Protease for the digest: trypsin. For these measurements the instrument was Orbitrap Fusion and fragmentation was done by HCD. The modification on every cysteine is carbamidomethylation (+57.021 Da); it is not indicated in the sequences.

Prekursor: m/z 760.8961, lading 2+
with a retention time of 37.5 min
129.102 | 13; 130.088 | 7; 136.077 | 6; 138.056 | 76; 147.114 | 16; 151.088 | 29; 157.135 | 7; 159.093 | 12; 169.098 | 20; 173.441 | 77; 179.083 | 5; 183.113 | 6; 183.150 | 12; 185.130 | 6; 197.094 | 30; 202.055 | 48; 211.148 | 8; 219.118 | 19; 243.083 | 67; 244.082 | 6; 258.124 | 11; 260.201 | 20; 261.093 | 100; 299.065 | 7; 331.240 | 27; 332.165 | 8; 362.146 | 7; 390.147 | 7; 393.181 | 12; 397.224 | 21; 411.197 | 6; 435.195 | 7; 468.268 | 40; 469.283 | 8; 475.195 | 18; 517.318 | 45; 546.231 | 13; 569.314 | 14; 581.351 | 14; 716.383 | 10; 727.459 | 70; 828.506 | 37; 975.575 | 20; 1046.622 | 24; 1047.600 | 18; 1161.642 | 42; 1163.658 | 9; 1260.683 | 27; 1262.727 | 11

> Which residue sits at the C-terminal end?
Lysine [K].

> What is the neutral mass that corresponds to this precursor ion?
Take the m/z, subtract 1.00728, multiply what remains by 2, and you get 1519.778 Da.

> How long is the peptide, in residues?
The peptide is 13 residues long.

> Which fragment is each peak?
* 147.114 = y1
* 260.201 = y2
* 331.240 = y3
* 517.318 = y4
* 727.459 = y6
* 828.506 = y7
* 975.575 = y8
* 1046.622 = y9
* 1161.642 = y10
* 261.093 = b2
* 475.195 = b4
* 546.231 = b5
* 129.102 = y1-H2O
* 130.088 = y1-NH3
* 197.094 = b2-CH4SO
* 243.083 = b2-H2O
* 332.165 = a3
* 157.135 = internal AL-CO
* 183.150 = internal PI-CO
* 185.130 = internal AL
* 211.148 = internal PI
* 435.195 = internal DAFT
* 468.268 = internal PIWA
* 581.351 = internal PIWAL
* 159.093 = W immonium

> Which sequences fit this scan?
[Acetyl]-AM[Oxidation]VDAFTPIWALK (confidence 0.90)

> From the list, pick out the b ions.
b2, b4 and b5.

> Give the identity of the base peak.
The m/z 261.093 peak is b2, meaning the first 2 residues (AM), charge 1+.

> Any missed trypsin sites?
No.

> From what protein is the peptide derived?
Glutamate dehydrogenase (gluD, D5RE87), residues 379 to 391.